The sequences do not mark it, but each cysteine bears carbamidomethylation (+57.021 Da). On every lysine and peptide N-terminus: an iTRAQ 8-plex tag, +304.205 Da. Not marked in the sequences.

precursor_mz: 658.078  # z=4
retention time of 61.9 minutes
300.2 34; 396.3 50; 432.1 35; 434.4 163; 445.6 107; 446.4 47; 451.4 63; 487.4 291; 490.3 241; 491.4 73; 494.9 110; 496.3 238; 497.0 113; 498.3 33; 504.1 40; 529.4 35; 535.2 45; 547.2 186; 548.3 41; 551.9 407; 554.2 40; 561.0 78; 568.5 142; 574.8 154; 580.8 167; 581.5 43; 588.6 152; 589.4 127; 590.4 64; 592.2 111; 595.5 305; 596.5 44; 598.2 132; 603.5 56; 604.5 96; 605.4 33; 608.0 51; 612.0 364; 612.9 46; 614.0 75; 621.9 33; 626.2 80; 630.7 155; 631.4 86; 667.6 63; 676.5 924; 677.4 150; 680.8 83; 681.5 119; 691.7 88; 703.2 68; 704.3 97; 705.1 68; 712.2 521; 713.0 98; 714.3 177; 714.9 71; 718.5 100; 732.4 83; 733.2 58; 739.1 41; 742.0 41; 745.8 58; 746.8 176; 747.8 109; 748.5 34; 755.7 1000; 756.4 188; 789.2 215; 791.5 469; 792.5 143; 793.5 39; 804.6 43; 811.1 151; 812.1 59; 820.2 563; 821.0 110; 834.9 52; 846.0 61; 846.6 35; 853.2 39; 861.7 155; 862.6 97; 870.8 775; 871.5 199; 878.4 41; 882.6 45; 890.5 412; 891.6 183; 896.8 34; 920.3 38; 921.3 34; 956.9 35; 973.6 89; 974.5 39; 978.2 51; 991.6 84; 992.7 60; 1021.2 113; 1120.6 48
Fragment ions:
y4: 490.3
y6 +EV: 718.5
y8++ +NR: 494.9
y9++ +M(ox): 568.5
y10++ +S: 612.0
y12++ +AE: 712.2
y13++ +S: 755.7
y14++ +E: 820.2
y15++ +T: 870.8
b1 +E: 434.4
b4 +LED: 791.5
b5 +V: 890.5
b6 +T: 991.6
b7 +E: 1120.6
b10++ +SAE: 704.3
b15++: 1021.2
b6-H2O: 973.6
b2 or y14+++: 547.2
b3 or y11++: 676.5
y4 iso1: 491.4
b4 iso1: 792.5
b5 iso1: 891.6
b6-H2O iso1: 974.5
b6 iso1: 992.7
Top candidate: ELEDVTESAESM(ox)NREVTTLR
Probability correct: 99%
Mods: oxidation on M12 | Intensity explained: 50% | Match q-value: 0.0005 | From protein: Myosin heavy chain 14 (Myh14, A0A8I6A9A3) | Location: 1968-1987

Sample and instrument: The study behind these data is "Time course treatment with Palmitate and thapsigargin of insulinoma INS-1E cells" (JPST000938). organism=Rattus rattus. Sample details: material: INS-1E insulinoma cells; strain: INS-1E. The enzyme used for digestion was trypsin. The peptide ions were fragmented by CID; the mass spectrometer was LTQ Orbitrap Velos. Expect fragment mass errors of up to 0.5 m/z.